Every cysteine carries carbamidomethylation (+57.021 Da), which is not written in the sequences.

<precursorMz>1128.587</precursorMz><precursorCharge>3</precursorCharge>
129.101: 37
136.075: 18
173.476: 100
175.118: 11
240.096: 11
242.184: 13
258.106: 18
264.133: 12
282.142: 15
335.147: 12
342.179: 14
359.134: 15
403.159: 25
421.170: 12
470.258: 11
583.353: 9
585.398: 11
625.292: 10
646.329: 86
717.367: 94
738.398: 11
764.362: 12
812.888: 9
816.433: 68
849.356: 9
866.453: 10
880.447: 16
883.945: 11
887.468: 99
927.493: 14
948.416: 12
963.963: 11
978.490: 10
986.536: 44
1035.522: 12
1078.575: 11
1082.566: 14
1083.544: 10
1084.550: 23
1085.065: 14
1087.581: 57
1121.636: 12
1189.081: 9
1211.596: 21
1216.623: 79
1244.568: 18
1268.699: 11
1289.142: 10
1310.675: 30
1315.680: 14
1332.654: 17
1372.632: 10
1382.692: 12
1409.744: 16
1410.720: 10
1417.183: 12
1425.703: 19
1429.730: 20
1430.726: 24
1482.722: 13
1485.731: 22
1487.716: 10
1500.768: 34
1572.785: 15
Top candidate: LKPPFPADVGVFGCPTTVANVETVAVAPTICR, 99%
Mods: only the fixed ones; Chemical formula: C152H243N39O44S2; Cleavages seen: 17 of 31; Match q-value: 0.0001; Protein: NADH dehydrogenase [ubiquinone] flavoprotein 1, mitochondrial (ROHU_031364, A0A498LWS5); Position in protein: 259-290; Species: Labeo rohita; Observed mass: 3382.739 Da; Residues the ladder does not order: L1-K2, P3-F5, P6-V11, G13-C14, P15-V18, P28-I30
Fragment assignments:
175.12 → y1+
242.18 → b2+
335.15 → y2+
342.18 → int(PPF)
470.26 → int(PTTVA)
583.35 → b5+
625.29 → int(PPFPAD)
646.33 → y5+
717.37 → y6+
816.43 → y7+
883.95 → b17-H2O++
887.47 → y8+
986.54 → y9+
1084.55 → b21++
1087.58 → y10+
1121.64 → b11+
1216.62 → y11+
1268.70 → b12+
1315.68 → y12+
1429.73 → y13+
1430.73 → y13+ isotope
1485.73 → b14+
1500.77 → y14+
Probable co-eluting peptide: WGDAGAQYVVESTGVFTTIEK [z=2] - b3+ 359.13, y6+ 738.40, b9+ 948.42, y10+ 1082.57, y11+ 1211.60, y12+ 1310.68, y13+ 1409.74

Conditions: organism=Labeo rohita. Recorded for this sample: material: intestine tissue; treatment: vehicle (PBS injection); time: 48 hours post infection. Peptides were generated by digestion with trypsin. Acquired on Orbitrap Fusion with HCD.